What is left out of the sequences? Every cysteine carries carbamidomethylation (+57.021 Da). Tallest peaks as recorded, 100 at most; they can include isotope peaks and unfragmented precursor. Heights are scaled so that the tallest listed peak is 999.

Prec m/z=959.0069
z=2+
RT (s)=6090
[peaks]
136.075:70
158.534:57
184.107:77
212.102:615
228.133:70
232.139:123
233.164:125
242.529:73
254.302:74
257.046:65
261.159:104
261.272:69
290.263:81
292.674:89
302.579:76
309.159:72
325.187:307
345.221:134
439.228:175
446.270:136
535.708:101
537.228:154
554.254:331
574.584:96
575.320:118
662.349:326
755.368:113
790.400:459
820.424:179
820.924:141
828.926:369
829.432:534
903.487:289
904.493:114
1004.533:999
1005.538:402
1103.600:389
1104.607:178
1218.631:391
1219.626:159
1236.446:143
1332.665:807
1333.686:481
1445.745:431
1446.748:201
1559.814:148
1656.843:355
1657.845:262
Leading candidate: FLPNLNDVTLQSETLGR
Match confidence: secure
Modified residues: none
Mass error: -0.6 ppm
Backbone bonds with an ion: 14 of 16
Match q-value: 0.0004
Order not fixed by the main ion series: F1-L2, G16-R17
Interpreted peaks:
1004.53	y9
1332.67	y12
212.10	int PN
829.43	y15++ 13C
790.40	y7
1445.75	y13
1005.54	y9 13C
1218.63	y11
1103.60	y10
828.93	y15++
1656.84	y15
554.25	int PNLND
662.35	y6
325.19	int LPN
903.49	y8
1657.85	y15 13C
1446.75	y13 13C
820.42	y15-NH3++
1104.61	y10 13C
439.23	int PNLN
1219.63	y11 13C
1559.81	y14
820.92	y15-NH3++ 13C
446.27	y4
345.22	y3
233.16	a2
232.14	y2
575.32	y5
904.49	y8 13C
261.16	b2
184.11	int PN-CO
228.13	int NL

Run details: Sample conditions: organism: bacterioplankton community (unclassified bacteria); material: seawater, 0.2-3 µm filter fraction (free-living bacteria); setting: coastal North Sea, 1 m depth, spring phytoplankton bloom; time: sampling day 7; time of day: 9 pm (late); fraction: gel slice 19. Digestion of the proteins employed trypsin. The instrument in this experiment was Q Exactive; ions were fragmented by HCD.